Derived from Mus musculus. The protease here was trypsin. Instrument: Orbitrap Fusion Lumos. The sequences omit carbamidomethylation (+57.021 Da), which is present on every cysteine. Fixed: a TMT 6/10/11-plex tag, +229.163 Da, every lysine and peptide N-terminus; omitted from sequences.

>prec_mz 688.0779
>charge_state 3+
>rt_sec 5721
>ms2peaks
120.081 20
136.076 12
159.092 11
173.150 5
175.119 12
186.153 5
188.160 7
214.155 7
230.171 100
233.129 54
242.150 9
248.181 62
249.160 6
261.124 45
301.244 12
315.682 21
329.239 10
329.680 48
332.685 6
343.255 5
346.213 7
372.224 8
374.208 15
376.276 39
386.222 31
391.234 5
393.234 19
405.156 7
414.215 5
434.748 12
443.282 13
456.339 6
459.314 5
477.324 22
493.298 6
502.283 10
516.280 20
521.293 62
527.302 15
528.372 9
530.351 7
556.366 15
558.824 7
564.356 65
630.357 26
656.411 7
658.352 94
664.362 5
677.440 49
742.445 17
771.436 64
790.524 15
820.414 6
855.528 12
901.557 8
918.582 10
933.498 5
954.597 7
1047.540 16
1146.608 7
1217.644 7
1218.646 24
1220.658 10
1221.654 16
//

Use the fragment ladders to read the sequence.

The precursor sits at m/z 688.0779 with charge 3+, so the neutral mass is 2061.212 Da.

The y series is read from the C-terminus and starts from water plus a proton (19.018):
y1 376.276: +357.258 = K(+229.16)
y2 477.324: +101.048 = T
y3 564.356: +87.032 = S
y4 677.440: +113.084 = L/I
y5 790.524: +113.084 = L/I
y6 918.582: +128.058 = Q
From the end of the y ladder to the whole peptide (MH+): 1143.64 = a gap (residues unknown)

b ions: N-terminus first, starting mass one proton (1.007):
b1 393.234: +392.227 = Y with the terminal +229.16
b2 521.293: +128.059 = Q
b3 658.352: +137.059 = H
b4 771.436: +113.084 = L/I

Across the two ladders, b 771.436 to the complement of y 918.582: 373.21 = a gap (residues unknown)

The steps fix YQHL{373.21}QLLSTK, where a mass stands for residues that they leave open. Each L may be isoleucine.

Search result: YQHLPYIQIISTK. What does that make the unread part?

373.21 = PYI (calculated 373.200)
Calculated mass 2061.203 Da; observed 2061.212 Da.

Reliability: 0.99
What each peak is: 136.076 is imm(Y), 214.155 is internal IQ-CO, 230.171 is intact tag, 233.129 is internal PY-CO, 242.150 is internal IQ, 261.124 is internal PY, 329.680 is b3++, 374.208 is internal LPY, 376.276 is y1, 386.222 is b4++, 393.234 is b1, 434.748 is b5++, 459.314 is y2-H2O, 477.324 is y2, 493.298 is a2, 516.280 is b6++, 521.293 is b2, 564.356 is y3, 630.357 is a3, 658.352 is b3, 677.440 is y4, 771.436 is b4, 790.524 is y5, 901.557 is y6-NH3, 918.582 is y6